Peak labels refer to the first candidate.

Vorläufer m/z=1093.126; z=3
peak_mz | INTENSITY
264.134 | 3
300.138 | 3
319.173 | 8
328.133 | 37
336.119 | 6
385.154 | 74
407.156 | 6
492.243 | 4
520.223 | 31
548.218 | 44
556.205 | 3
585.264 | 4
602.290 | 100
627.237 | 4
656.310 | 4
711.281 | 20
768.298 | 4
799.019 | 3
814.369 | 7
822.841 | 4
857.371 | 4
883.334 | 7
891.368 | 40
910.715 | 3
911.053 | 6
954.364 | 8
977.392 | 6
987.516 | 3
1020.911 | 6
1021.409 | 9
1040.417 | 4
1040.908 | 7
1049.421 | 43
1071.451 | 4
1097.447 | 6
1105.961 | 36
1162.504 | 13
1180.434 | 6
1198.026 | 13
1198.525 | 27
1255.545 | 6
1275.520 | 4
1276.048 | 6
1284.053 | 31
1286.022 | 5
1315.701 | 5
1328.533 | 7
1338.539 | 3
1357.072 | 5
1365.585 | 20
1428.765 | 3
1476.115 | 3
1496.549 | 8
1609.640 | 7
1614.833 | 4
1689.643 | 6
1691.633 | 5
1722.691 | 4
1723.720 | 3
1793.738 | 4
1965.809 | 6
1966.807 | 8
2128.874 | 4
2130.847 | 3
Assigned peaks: 319.173 y3 +SGR; 602.290 y6 +GPE; 814.369 y8 +PD; 1071.451 y10 +PC[Carbamidomethyl]; 1328.533 y12 +PC[Carbamidomethyl]; 822.841 y14^2 +C[Carbamidomethyl]R; 891.368 y15^2 +H; 977.392 y17^2 +GD; 1020.911 y18^2 +S; 1049.421 y19^2 +G; 1105.961 y20^2 +I; 1162.504 y21^2 +I; 1198.026 y22^2 +A; 1255.545 y23^2 +D; 1284.053 y24^2 +G; 1365.585 y25^2 +Y; 328.133 b3 +C[Pyro-carbamidomethyl]LA; 385.154 b4 +G; 548.218 b5 +Y; 711.281 b6 +Y; 768.298 b7 +G; 883.334 b8 +D; 954.364 b9 +A; 1793.738 b17; 1338.539 b24^2; 264.134 y5-H2O^2; 585.264 y6-NH3; 1040.417 y19-H2O^2; 1040.908 y19-NH3^2; 1097.447 y20-NH3^2; 1275.520 y24-NH3^2; 1357.072 y25-NH3^2; 300.138 a3; 520.223 a5; 336.119 internal-YGD; 407.156 internal-YGDA; 1021.409 y18^2 M+1; 1198.525 y22^2 M+1
Top hit: C[Pyro-carbamidomethyl]LAGYYGDAIIGSGDHC[Carbamidomethyl]RPC[Carbamidomethyl]PC[Carbamidomethyl]PDGPESGR [0.70]
Measured neutral mass: 3276.356 Da

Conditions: Source species: Sus scrofa domesticus. Conditions of this sample: material: decellularized heart extracellular matrix hydrogel. Proteolysis: trypsin. Peptides were fragmented with HCD and the spectra were recorded on Q Exactive HF.